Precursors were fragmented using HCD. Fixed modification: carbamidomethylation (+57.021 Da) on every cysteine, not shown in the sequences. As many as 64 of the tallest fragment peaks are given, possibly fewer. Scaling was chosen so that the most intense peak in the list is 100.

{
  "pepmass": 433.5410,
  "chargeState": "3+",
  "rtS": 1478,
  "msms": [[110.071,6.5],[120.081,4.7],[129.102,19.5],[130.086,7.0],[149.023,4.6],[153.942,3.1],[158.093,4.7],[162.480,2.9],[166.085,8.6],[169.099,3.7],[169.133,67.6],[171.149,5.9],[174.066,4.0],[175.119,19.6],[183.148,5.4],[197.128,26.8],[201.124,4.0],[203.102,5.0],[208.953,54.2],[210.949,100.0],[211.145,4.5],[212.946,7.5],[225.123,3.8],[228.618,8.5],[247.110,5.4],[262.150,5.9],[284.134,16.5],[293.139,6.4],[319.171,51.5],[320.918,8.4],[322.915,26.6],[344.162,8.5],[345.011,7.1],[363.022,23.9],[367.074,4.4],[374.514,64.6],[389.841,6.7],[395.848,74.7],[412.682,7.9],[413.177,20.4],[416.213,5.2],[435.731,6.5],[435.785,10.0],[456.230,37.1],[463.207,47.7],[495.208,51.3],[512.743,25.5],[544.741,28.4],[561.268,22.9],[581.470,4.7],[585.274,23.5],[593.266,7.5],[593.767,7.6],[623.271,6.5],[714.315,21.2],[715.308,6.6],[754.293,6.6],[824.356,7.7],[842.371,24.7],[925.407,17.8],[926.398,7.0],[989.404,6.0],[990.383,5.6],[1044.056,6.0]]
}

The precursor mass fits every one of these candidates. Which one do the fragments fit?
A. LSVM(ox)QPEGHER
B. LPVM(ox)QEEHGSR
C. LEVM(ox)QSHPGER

B = LPVM(ox)QEEHGSR.

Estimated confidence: high
Annotation: imm. H at 110.071, y1-NH3 at 158.093, y1 at 175.119, a2 at 183.148, b2 at 211.145, y4(2+) at 228.618, y2 at 262.150, y5-H2O(2+) at 284.134, y5(2+) at 293.139, y3 at 319.171, PVM(ox) internal at 344.162, y10(3+) at 395.848, y7-H2O(2+) at 412.682, y7-NH3(2+) at 413.177, y4 at 456.230, y8-CH4SO(2+) at 463.207, y8(2+) at 495.208, y9-CH4SO(2+) at 512.743, y9(2+) at 544.741, y10-CH4SO(2+) at 561.268, y5 at 585.274, y10(2+) at 593.266, y10(2+) 13C at 593.767, y6 at 714.315, y7-H2O at 824.356, y7 at 842.371, y8-CH4SO at 925.407, y8 at 989.404